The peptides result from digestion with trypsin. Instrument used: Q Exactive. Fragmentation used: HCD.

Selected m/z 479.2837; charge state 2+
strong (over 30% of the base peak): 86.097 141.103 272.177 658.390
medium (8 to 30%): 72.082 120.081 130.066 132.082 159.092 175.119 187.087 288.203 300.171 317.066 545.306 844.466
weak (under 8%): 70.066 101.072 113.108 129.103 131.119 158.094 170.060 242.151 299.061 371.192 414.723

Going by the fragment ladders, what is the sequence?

The uncharged mass of the precursor at m/z 479.2837 (2+) is 956.553 Da.

y series | from C-terminus | start H2O + H+ (19.018):
y1 175.119: +156.101 = R
y2 288.203: +113.084 = L/I
y4 545.306: +257.103 = a gap that may be A + W, or E + Q (this step gives no order)
y5 658.390: +113.084 = L/I
y6 844.466: +186.076 = W
Step from the last y ion to MH+: 113.09 = L/I

So far the sequence reads LWL[gap 257.103]LR, with masses in place of the unread parts. Any L could be I.

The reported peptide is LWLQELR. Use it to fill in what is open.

QE weighs 257.101, for the gap of 257.103.
Total: 956.544 Da calculated, 956.553 Da from the precursor.

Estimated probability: 0.99
Labelled peaks: {"y1": 175.119, "y2": 288.203, "y4": 545.306, "y5": 658.390, "y6": 844.466, "b2": 300.171, "y1-NH3": 158.094, "a2": 272.177, "int(LQ)": 242.151, "int(LQE)": 371.192, "L/I immonium": 86.097, "Q immonium": 101.072, "W immonium": 159.092}